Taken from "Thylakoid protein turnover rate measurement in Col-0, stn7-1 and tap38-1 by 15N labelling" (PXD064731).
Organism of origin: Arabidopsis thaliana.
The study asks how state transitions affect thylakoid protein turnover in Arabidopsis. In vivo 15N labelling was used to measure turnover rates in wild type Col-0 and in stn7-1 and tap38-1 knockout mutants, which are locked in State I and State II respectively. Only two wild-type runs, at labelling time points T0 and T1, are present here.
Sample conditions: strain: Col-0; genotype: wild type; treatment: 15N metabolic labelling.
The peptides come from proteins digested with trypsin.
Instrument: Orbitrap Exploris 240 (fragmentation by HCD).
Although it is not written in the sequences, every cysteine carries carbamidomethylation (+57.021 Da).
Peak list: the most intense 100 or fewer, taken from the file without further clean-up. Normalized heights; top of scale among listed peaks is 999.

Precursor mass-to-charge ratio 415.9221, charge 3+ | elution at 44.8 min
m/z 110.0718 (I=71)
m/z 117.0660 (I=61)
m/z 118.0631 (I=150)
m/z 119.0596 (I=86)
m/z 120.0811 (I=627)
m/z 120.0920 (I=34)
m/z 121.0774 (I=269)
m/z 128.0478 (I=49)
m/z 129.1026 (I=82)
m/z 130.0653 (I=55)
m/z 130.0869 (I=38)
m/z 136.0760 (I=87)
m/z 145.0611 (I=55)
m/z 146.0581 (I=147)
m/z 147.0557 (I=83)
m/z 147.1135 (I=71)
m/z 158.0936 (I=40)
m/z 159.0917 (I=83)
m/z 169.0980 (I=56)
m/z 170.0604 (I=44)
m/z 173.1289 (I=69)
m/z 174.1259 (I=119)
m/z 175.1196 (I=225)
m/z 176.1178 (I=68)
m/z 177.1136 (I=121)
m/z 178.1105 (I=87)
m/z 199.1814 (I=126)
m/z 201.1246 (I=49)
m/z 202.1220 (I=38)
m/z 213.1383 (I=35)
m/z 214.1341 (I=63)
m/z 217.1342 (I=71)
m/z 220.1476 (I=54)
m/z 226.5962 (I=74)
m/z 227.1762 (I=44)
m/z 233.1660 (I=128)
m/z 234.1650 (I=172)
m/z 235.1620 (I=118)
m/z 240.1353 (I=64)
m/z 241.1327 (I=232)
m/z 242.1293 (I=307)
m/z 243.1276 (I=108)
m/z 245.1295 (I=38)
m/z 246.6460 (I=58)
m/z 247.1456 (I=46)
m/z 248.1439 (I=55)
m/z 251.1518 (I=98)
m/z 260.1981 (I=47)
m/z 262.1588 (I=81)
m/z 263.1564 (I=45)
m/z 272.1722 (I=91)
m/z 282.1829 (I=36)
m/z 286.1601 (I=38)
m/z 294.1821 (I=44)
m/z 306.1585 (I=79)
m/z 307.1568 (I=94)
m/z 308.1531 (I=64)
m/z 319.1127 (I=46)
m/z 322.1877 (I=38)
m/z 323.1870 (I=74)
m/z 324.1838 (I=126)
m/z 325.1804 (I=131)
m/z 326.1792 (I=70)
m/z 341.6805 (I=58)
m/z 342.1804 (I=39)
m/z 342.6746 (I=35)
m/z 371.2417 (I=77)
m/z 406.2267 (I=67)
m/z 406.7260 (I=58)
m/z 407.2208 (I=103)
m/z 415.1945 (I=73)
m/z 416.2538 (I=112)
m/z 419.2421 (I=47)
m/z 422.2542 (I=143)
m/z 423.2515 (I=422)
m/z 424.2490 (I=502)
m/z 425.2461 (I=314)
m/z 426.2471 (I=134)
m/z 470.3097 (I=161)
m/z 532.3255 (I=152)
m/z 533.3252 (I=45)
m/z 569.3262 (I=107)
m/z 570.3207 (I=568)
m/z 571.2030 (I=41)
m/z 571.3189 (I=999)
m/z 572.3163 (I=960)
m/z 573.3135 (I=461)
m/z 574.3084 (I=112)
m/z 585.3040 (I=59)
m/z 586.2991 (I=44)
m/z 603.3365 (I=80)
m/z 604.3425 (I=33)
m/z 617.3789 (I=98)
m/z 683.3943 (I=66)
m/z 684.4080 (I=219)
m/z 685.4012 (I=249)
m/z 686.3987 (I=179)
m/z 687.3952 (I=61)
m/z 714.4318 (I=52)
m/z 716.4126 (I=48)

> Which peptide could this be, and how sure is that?
LHPALPFVVPR (99%)

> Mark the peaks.
  110.0718 immonium H
  120.0811 immonium F
  158.0936 y1-NH3+
  175.1196 y1+
  251.1518 b2+
  272.1722 y2+
  371.2417 y3+
  419.2421 b4+
  470.3097 y4+
  532.3255 b5+
  533.3252 b5+ isotope
  617.3789 y5+
  714.4318 y6+

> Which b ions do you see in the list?
b2, b4 and b5.